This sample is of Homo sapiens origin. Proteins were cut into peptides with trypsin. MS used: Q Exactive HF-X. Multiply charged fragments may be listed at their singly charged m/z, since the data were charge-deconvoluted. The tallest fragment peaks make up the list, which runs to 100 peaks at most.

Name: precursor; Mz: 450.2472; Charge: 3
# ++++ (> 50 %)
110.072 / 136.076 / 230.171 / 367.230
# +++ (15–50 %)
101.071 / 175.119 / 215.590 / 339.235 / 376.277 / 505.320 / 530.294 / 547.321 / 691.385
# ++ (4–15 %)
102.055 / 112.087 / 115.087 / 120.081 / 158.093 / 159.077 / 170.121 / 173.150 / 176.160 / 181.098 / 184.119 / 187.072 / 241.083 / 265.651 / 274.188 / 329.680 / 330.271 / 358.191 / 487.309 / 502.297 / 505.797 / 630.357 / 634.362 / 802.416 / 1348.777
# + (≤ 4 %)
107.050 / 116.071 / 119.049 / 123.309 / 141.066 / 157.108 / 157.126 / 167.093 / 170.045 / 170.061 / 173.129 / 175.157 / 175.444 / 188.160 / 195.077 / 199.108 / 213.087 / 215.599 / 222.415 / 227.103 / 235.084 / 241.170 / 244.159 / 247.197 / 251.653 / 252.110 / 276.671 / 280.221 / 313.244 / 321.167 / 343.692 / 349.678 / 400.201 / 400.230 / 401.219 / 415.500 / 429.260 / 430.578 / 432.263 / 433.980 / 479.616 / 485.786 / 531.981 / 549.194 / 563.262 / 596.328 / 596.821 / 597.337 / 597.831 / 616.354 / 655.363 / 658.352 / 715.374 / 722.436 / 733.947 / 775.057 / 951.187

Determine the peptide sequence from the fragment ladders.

From precursor m/z 450.2472 and charge 3+, the neutral mass comes to 1347.720 Da.

Stepping through the y ions from the C-terminus, beginning from water plus a proton (19.018):
y1 376.277: +357.259 = K(+229.16)
y2 505.320: +129.043 = E
y3 634.362: +129.042 = E
y4 691.385: +57.023 = G
From the last y ion to the intact peptide (MH+): 657.34 = an unread stretch

b ladder as read from the N-terminus, with a proton (1.007) as the base:
b1 367.230: +366.223 = H with the terminal +229.16
b2 530.294: +163.064 = Y
b3 658.352: +128.058 = Q
b4 715.374: +57.022 = G
How far from the last b ion to MH+ minus water? 615.34 = an unread stretch

The match is the peptide [TMT6plex]-HYQGEEK[TMT6plex]. Its calculated mass is 1347.719 Da.

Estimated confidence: 99%
Fragment ions: 101.071 (Q immonium); 102.055 (E immonium); 110.072 (H immonium); 136.076 (Y immonium); 159.077 (internal GE-CO); 184.119 (b(1)++); 187.072 (internal GE); 230.171 (tag ion); 244.159 (y(2)-H2O++); 265.651 (b(2)++); 321.167 (b(3)-NH3++); 329.680 (b(3)++); 339.235 (a(1)); 349.678 (b(4)-NH3++); 358.191 (b(4)++); 367.230 (b(1)); 376.277 (y(1)); 401.219 (y(5)-H2O++); 487.309 (y(2)-H2O); 502.297 (a(2)); 505.320 (y(2)); 530.294 (b(2)); 616.354 (y(3)-H2O); 630.357 (a(3)); 634.362 (y(3)); 658.352 (b(3)); 691.385 (y(4)); 715.374 (b(4)); 802.416 (y(5)-NH3)